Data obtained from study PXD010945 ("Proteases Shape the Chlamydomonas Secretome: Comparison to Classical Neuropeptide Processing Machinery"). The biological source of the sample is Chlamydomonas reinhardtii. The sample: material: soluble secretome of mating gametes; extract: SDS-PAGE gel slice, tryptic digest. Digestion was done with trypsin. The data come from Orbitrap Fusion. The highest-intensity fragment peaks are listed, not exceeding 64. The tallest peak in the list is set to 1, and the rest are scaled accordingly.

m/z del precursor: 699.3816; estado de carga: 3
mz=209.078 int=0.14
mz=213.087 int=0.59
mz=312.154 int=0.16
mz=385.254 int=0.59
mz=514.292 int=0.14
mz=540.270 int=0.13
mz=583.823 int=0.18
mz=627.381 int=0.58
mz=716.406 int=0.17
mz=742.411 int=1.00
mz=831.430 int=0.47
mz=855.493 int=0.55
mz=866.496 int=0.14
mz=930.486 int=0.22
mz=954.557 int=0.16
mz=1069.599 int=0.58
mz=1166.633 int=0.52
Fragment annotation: y3 +PLR 385.254, y4 +E 514.292, y5 +L 627.381, y6 +D 742.411, y7 +I 855.493, y8 +V 954.557, y9 +D 1069.599, y10 +P 1166.633, y10²⁺ 583.823, b6 716.406, b7 +D 831.430, b8 +V 930.486, b8-CH4SO 866.496, PD internal 213.087, DVP internal 312.154
Possible identities:
#1 KM(+15.99)EVLVDVPDVIDLEPLR (confidence 99%)
PTMs: oxidation on M2
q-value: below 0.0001
Stretches of unproven order: K1-V6, P16-R18